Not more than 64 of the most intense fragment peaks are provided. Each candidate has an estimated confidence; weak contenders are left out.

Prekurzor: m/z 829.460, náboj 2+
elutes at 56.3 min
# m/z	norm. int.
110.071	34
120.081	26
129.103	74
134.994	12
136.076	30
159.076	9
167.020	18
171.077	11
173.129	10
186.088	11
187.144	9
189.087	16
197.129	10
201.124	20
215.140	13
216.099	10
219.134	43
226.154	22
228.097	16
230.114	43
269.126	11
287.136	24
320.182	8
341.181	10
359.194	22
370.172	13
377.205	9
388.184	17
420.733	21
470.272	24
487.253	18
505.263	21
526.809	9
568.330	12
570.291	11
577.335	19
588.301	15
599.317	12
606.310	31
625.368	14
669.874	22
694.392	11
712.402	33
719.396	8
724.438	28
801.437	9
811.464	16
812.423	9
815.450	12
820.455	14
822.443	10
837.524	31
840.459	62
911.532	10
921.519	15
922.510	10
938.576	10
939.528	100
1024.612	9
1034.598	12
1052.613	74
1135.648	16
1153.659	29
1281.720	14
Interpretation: AGSPKGTIQVITQGTSL [almost certain, 99%]
Mods: none
Chemical formula: C71H124N20O25
Explained intensity: 72%
Protein: D-3-phosphoglycerate dehydrogenase (PHGDH, O43175)
Position in protein: 347-363
Annotation: 159.076 [GT internal], 171.077 [TS-18 internal], 186.088 [QG internal], 187.144 [TI-28 internal], 189.087 [TS internal], 197.129 [TI-18 internal], 201.124 [y2-18], 215.140 [TI internal], 216.099 [b3], 219.134 [y2], 226.154 [PK internal], 230.114 [TQ internal], 269.126 [TQG-18 internal], 287.136 [TQG internal], 320.182 [y3], 359.194 [y4-18], 377.205 [y4], 388.184 [TQGT internal], 420.733 [b9^2], 470.272 [b10^2], 487.253 [y5-18], 505.263 [y5], 526.809 [b11^2], 568.330 [b12-18^2], 577.335 [b12^2], 588.301 [y6-18], 599.317 [b7], 606.310 [y6], 625.368 [PKGTIQ internal], 669.874 [b14^2], 694.392 [b8-18], 712.402 [b8], 719.396 [y7], 801.437 [y8-17], 820.455 [parent-18^2], 822.443 [b9-18], 840.459 [b9], 911.532 [a10], 921.519 [b10-18], 939.528 [b10], 1024.612 [a11], 1034.598 [b11-18], 1052.613 [b11], 1135.648 [b12-18], 1153.659 [b12], 1281.720 [b13]

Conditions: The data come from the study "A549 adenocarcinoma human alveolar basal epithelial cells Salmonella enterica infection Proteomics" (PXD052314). Organisms in this study: Escherichia coli and Homo sapiens. A549 cells infected with Salmonella enterica; MAPP proteasome-peptide isolation, proteasome pull-down and whole-cell extract; trypsin digestion for shotgun; label-free LC-MS/MS on Orbitrap Exploris 480. Conditions of this sample: strain: A549; material: cells. These are peptides measured without any protease digest. Note that the data were acquired on Orbitrap Exploris 480 with HCD fragmentation.